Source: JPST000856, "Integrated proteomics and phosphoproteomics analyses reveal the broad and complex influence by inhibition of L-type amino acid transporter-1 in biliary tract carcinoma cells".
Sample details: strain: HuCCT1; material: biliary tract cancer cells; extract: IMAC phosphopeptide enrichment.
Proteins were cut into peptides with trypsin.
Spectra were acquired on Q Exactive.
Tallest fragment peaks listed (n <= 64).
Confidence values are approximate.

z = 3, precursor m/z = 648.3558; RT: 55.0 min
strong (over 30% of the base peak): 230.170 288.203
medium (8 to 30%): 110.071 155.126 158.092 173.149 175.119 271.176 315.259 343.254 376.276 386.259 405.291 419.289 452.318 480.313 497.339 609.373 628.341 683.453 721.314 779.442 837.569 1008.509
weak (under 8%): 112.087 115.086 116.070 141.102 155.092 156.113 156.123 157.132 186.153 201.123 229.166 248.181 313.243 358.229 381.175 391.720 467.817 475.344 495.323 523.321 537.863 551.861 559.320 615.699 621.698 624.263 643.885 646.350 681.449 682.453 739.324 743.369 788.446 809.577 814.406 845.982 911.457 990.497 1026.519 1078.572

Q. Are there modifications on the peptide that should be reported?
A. Yes, the peptide is modified: a TMT 6/10/11-plex tag on the N-terminus, a TMT 6/10/11-plex tag on K3 and phosphorylation on S8.

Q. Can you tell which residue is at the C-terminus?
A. The residue is arginine (R).

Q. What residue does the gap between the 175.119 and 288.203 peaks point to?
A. The spacing of 113.084 matches leucine or isoleucine (L/I), whose residue mass is 113.084.

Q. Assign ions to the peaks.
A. 288.203 y2 | 230.170 whole tag | 175.119 y1 | 1008.509 y10-H3PO4 | 343.254 b1 | 419.289 b3²⁺ | 480.313 b2 | 315.259 a1 | 110.071 Imm-H | 779.442 b11-H3PO4²⁺ | 628.341 y6-H3PO4 | 609.373 b7²⁺ | 271.176 y2-NH3 | 837.569 b3 | 452.318 a2 | 158.092 y1-NH3 | 911.457 y9-H3PO4 | 381.175 internal PPAD | 495.323 internal HK(tmt) | 615.699 precursor-H3PO4³⁺ | 559.320 y5 | 467.817 b4²⁺ | 809.577 a3 | 643.885 b8-H3PO4²⁺ | 112.087 Imm-R-NH3 | 743.369 y7-H3PO4 | 551.861 b6²⁺ | 814.406 y8-H3PO4

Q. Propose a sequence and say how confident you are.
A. (tmt)-LHK(tmt)PPADS(ph)GVDLR
Probability correct: 99%
Not ruled out: none

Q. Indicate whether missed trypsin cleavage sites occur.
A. No missed sites.

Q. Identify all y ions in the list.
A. y1, y2 and y5.

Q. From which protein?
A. Monocarboxylate transporter 4 (SLC16A3, O15427), residues 429 to 441.